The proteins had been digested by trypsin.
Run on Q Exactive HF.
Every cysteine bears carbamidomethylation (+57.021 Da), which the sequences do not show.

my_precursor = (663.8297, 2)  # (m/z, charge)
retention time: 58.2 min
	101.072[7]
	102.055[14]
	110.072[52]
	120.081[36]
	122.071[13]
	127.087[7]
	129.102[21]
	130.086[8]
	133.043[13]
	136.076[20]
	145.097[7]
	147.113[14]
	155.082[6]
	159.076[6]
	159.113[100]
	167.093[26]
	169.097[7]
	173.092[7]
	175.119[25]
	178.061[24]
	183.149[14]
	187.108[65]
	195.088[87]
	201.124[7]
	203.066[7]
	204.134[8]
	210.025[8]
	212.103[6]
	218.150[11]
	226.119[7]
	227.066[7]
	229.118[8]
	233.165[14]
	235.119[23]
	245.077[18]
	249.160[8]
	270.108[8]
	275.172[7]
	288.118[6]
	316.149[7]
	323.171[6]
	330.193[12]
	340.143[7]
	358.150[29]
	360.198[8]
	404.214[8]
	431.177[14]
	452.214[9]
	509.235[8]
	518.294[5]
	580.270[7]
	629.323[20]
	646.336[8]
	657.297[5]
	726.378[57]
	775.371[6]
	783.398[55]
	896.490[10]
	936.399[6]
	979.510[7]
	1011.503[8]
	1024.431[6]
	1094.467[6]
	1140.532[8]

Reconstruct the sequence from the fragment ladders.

The neutral mass of the precursor (m/z 663.8297, 2+) is 1325.645 Da.

Start at 19.018 (water plus a proton) and follow the y series from the C-terminus:
y1 147.113: +128.095 = K
y2 204.134: +57.021 = G
y3 275.172: +71.038 = A
y4 404.214: +129.042 = E
y6 629.323: +225.109 = possibly P + Q
y7 726.378: +97.055 = P
y8 783.398: +57.020 = G
y9 896.490: +113.092 = L/I
y10 1011.503: +115.013 = D
Last y -> MH+ (whole peptide): 315.15 = an unread stretch

b series, read from the N-terminus, beginning at a proton (1.007):
b2 187.108: +186.101 = possibly S + V
b3 316.149: +129.041 = E
b4 431.177: +115.028 = D

Sequence with mass gaps: {186.101}EDLGP{225.109}EAGK. Leu and Ile weigh the same, so both are written L.

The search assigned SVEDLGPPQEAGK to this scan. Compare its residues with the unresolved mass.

186.101 = SV (calculated 186.100)
225.109 = PQ (calculated 225.111)
Total: 1325.646 Da calculated, 1325.645 Da from the precursor.

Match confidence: almost certain, 99%
Ion assignments:
147.113: y1
204.134: y2
275.172: y3
404.214: y4
629.323: y6
726.378: y7
783.398: y8
896.490: y9
1011.503: y10
187.108: b2
316.149: b3
431.177: b4
129.102: y1-H2O
130.086: y1-NH3
169.097: b2-H2O
159.113: a2
323.171: int(PPQ)
452.214: int(PPQE)
580.270: int(PPQEAG)
101.072: immonium Q
102.055: immonium E